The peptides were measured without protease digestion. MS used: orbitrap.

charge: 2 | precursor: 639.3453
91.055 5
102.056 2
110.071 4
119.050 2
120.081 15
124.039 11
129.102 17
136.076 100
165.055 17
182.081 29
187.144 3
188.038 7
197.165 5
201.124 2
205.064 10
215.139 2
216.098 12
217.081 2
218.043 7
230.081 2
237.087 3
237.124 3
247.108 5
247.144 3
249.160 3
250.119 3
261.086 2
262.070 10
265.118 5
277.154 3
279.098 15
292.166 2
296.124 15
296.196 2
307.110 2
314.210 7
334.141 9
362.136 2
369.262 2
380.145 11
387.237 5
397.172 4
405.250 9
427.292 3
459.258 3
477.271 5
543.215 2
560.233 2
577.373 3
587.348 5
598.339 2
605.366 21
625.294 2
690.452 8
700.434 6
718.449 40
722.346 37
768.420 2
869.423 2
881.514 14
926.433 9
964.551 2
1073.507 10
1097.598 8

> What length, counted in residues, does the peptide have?
Length: 10 residues.

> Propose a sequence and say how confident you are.
KYISLIYTNY [0.99]

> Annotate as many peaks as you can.
136.076 → imm(Y)
182.081 → y1
201.124 → IS internal
216.098 → TN internal
237.124 → YT-28 internal
247.108 → YT-18 internal
249.160 → YI-28 internal
265.118 → YT internal
277.154 → YI internal
279.098 → y2-17
292.166 → b2
296.124 → y2
296.196 → ISL-18 internal
314.210 → ISL internal
380.145 → y3-17
387.237 → b3-18
397.172 → y3
405.250 → b3
427.292 → ISLI internal
477.271 → YISL internal
560.233 → y4
577.373 → a5
605.366 → b5
690.452 → a6
700.434 → b6-18
718.449 → b6
881.514 → b7
964.551 → b8-18

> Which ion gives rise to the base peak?
m/z 136.076 is assigned as imm(Y), that is, the immonium ion of tyrosine.

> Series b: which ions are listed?
b2, b3, b5, b6 and b7.